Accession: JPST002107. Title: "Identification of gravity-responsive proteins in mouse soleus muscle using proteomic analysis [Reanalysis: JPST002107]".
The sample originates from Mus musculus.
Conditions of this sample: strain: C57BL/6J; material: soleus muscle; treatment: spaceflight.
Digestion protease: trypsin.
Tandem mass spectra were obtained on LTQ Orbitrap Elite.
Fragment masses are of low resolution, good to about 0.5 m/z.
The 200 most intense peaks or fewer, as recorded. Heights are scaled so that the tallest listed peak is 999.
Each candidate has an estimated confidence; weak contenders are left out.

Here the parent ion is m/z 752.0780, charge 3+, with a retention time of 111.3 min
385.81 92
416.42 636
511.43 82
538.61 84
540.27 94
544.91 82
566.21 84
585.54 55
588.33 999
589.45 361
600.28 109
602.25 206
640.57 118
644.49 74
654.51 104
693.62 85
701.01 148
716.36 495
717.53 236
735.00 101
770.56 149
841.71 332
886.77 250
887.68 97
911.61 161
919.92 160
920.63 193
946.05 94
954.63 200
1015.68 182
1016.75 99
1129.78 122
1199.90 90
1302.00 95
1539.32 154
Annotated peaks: 385.81 [b6²⁺]; 416.42 [y4]; 540.27 [b4-NH3]; 588.33 [y6]; 589.45 [y6 iso1]; 600.28 [y12²⁺]; 654.51 [b5-NH3]; 716.36 [y7]; 717.53 [y7 iso1]; 770.56 [b6]; 841.71 [b7]; 886.77 [y9]; 887.68 [y9 iso1]; 919.92 [b17²⁺]; 954.63 [b8]; 1015.68 [y10]; 1016.75 [y10 iso1]; 1199.90 [y12]
What it could be:
1. (carb)-REVENVAITALEGLKGDLAGR | 30%